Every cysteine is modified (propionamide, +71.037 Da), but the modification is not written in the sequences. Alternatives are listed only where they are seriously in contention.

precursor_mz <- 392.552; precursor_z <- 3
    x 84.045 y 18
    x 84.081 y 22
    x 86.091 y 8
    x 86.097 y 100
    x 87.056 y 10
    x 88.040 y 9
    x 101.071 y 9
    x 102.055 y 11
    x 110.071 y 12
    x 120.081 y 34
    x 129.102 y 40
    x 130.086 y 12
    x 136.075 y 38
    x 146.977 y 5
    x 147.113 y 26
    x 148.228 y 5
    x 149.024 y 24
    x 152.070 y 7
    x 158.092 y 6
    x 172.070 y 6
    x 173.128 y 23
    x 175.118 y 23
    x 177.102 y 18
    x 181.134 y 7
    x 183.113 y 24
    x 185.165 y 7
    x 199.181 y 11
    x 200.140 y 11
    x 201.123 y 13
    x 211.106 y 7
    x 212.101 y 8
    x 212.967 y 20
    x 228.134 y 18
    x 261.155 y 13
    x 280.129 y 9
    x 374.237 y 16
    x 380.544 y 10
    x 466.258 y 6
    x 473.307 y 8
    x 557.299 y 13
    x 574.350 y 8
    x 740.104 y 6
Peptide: QVPGGYTVINK (confidence 0.99)
Modified residues: none | Monoisotopic mass: 1174.6346 Da | Backbone bonds with an ion: 6 of 10 | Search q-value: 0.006 | Observed mass: 1174.634 Da | Residues whose order the peaks leave open: Q1-V2, P3-Y6
Peak annotations:
ion	m/z
L/I immonium	86.097
y1-H2O	129.102
Y immonium	136.075
y1	147.113
K-NH3 immonium	84.081
b2	228.134
Q-NH3 immonium	84.045
y3	374.237
y2	261.155
y1-NH3	130.086
a2	200.140
N immonium	87.056
a1	101.071
y4	473.307
y5	574.350
PGG internal	212.101
b2-NH3	211.106

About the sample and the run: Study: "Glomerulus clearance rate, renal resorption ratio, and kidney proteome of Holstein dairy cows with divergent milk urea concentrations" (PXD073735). Source organism: Bos taurus. The sample: strain: German Holstein; material: kidney cortex and medulla; medium: total mixed ration, 15% crude protein. The enzyme used for digestion was trypsin. Instrument of acquisition: Q Exactive HF.